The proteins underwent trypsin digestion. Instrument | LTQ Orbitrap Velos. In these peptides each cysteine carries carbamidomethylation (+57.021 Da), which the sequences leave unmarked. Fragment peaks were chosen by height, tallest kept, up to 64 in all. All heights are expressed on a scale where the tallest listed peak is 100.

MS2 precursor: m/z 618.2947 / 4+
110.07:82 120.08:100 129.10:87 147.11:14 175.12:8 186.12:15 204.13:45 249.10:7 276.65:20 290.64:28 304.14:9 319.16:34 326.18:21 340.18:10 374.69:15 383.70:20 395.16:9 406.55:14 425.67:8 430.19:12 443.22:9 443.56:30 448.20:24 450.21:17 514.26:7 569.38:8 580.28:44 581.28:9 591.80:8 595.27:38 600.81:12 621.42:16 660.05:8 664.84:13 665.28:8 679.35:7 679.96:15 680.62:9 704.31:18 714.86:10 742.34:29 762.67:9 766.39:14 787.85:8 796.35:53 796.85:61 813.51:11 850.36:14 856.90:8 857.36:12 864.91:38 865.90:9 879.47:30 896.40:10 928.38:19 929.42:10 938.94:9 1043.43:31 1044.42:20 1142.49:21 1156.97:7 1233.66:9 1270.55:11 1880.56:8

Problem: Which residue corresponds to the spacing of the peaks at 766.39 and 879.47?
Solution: The separation is 113.08, consistent with leucine or isoleucine (L/I) at residue mass 113.08.

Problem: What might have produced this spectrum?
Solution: GKEQHVSIPSHQVDADFFEDGK
Certainty: 99%

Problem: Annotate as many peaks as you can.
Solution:
y1	147.11
y2	204.13
y3	319.16
y4	448.20
y5	595.27
y6	742.34
y7	857.36
y9	1043.43
y10	1142.49
y11	1270.55
y12^2+	704.31
y14^2+	796.35
y16^2+	896.40
b2	186.12
b4	443.22
b5	580.28
b5^2+	290.64
b6	679.35
b6^2+	340.18
b7	766.39
b7^2+	383.70
b8	879.47
b9^3+	326.18
b11^2+	600.81
b12^2+	664.84
b12^3+	443.56
b16^2+	864.91
y1-18	129.10
y4-18	430.19
b7-18^2+	374.69
b11-18^2+	591.80
internal-EQH	395.16
immonium H	110.07
immonium F	120.08
y14^2+ M+1	796.85

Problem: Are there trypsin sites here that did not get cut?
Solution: 1, located after K2.

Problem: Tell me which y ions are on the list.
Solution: y1, y2, y3, y4, y5, y6, y7, y9, y10, y11, y12, y14 and y16.